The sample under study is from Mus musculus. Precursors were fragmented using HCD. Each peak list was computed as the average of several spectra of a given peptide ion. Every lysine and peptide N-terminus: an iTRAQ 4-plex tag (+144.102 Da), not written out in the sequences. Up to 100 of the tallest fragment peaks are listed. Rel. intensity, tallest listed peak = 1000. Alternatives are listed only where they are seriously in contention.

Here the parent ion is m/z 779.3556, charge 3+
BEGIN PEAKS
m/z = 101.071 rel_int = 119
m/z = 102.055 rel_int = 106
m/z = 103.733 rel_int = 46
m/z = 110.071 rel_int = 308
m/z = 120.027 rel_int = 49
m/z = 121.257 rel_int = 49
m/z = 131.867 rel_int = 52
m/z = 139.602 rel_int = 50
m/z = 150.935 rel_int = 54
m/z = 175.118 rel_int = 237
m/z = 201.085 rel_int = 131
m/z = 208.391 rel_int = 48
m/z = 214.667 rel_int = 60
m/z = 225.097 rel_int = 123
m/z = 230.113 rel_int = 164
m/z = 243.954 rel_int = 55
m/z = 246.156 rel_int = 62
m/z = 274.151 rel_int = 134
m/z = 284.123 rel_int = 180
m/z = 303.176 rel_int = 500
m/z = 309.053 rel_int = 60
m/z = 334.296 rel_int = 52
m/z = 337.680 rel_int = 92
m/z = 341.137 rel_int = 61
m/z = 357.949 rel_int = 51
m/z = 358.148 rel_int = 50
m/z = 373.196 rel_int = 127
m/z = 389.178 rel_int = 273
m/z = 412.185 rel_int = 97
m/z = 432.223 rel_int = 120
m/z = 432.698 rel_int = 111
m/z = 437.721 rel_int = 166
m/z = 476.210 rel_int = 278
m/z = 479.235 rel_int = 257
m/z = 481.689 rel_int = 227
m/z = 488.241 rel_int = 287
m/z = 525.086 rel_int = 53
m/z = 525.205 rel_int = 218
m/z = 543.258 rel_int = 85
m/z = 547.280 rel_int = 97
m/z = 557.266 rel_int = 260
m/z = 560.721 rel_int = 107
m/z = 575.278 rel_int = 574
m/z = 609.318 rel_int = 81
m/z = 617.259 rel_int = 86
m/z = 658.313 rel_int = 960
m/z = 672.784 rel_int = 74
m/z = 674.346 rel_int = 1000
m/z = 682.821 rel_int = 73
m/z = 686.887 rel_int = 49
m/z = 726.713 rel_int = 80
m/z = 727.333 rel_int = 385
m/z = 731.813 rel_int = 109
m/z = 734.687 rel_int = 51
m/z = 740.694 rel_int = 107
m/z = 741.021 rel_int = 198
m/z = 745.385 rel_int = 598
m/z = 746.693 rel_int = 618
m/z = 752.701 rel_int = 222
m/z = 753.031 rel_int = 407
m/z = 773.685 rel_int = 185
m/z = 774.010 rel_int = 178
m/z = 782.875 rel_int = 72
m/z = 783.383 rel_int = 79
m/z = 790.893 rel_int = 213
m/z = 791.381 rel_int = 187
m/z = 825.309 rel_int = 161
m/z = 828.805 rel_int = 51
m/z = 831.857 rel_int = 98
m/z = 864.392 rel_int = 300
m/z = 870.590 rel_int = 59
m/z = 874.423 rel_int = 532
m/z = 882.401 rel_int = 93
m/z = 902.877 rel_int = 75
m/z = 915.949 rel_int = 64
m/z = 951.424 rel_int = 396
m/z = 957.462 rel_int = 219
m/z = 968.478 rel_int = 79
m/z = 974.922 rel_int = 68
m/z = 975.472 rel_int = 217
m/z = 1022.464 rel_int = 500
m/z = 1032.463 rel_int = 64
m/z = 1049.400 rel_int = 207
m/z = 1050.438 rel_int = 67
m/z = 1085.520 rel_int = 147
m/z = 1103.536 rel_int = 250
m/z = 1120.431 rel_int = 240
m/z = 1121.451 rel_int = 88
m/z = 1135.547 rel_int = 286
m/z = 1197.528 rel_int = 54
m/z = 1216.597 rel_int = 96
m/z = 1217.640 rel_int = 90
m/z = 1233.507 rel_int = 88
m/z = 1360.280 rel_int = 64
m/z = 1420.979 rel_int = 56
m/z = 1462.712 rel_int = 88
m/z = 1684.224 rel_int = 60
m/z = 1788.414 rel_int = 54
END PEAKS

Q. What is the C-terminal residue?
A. R, arginine.

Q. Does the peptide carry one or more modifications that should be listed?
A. Yes. On the peptide: phosphorylation on S14.

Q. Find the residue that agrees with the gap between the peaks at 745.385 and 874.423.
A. A difference of 129.038 is observed; it matches glutamate (E), residue mass 129.043.

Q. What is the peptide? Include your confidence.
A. EDSVVAETQLASHS[+79.9663]PEEQR
Posterior probability: 0.99

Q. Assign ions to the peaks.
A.
* 674.346 = b5
* 658.313 = y5
* 746.693 = prec-H3PO4^3
* 745.385 = b6
* 575.278 = b4
* 874.423 = b7
* 303.176 = y2
* 1022.464 = y9-H3PO4
* 951.424 = y8-H3PO4
* 727.333 = y6-H3PO4
* 110.071 = H immonium
* 864.392 = y7-H3PO4
* 1135.547 = y10-H3PO4
* 476.210 = b3
* 389.178 = b2
* 557.266 = b4-H2O
* 1103.536 = b9
* 1120.431 = y9
* 175.118 = y1
* 481.689 = y7^2
* 957.462 = b8-H2O
* 525.205 = y8^2
* 975.472 = b8
* 790.893 = b14-H3PO4^2
* 1049.400 = y8
* 791.381 = b14-H3PO4^2+i
* 773.685 = prec-NH3^3
* 774.010 = prec-NH3^3+i
* 230.113 = int. TQ
* 825.309 = y6
* 1085.520 = b9-H2O
* 274.151 = b1
* 201.085 = int. AE
* 225.097 = int. SH
* 432.223 = y3
* 101.071 = Q immonium
* 432.698 = y7-H3PO4^2
* 731.813 = y12^2
* 560.721 = y9^2
* 102.055 = E immonium
* 831.857 = y14^2
* 547.280 = a4
* 1121.451 = y9+i
* 1233.507 = y10
* 617.259 = y10^2
* 543.258 = y4-H2O
* 783.383 = y14-H3PO4^2+i
* 672.784 = y11-NH3^2
* 682.821 = y12-H3PO4^2
* 782.875 = y14-H3PO4^2
* 246.156 = a1